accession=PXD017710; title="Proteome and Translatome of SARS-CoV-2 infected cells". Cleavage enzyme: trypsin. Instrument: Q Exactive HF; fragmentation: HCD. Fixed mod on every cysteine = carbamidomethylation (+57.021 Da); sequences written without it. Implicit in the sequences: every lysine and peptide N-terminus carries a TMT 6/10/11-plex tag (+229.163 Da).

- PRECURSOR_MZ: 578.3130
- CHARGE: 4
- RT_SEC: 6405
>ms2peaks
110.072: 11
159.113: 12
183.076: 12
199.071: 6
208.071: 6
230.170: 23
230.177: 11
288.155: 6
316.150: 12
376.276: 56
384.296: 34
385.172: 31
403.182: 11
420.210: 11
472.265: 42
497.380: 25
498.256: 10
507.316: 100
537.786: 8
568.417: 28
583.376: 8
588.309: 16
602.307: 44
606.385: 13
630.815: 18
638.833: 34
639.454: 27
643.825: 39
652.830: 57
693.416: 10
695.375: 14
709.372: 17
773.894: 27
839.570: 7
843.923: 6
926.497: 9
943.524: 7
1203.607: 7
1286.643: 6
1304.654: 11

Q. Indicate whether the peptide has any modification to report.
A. No, there is none to report.

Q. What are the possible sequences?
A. TIRPMDMETIEASVMK
How sure: secure, 99%
Other possibilities: n/a

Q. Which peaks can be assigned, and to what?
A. whole tag (230.170), y1 (376.276), b6++ (472.265), y2 (507.316), b7++ (537.786), b3-NH3 (583.376), b8++ (602.307), y3 (606.385), b9-H2O++ (643.825), b9++ (652.830), y4 (693.416), b10++ (709.372), b11++ (773.894), b13-H2O++ (843.923), b6-NH3 (926.497), b6 (943.524), b8 (1203.607), b9-H2O (1286.643), b9 (1304.654)

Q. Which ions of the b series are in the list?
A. b6, b7, b8, b9, b10 and b11.

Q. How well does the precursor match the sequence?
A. theoretical_mz=578.3122; error=+1.3 ppm.

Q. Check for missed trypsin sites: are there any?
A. No missed sites.

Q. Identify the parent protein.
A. Pyruvate dehydrogenase E1 component subunit beta, mitochondrial (PDHB, P11177), residues 270 to 285.